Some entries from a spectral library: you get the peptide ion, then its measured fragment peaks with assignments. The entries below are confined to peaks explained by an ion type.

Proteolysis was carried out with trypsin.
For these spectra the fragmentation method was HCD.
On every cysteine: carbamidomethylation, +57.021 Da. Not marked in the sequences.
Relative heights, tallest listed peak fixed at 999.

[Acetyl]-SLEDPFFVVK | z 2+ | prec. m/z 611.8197
[120.081]=999 imm(F)
[129.102]=160 y1-H2O+
[130.086]=41 y1-NH3+
[147.113]=160 y1+
[215.138]=142 a2+
[225.123]=306 b2-H2O+
[243.134]=236 b2+
[246.180]=124 y2+
[345.248]=59 y3+
[358.160]=113 internal-LED
[392.196]=160 internal-PFF
[491.264]=104 internal-PFFV
[492.323]=36 y4+
[736.442]=462 y6+
[851.467]=232 y7+
[980.506]=106 y8+
P(correct): 0.99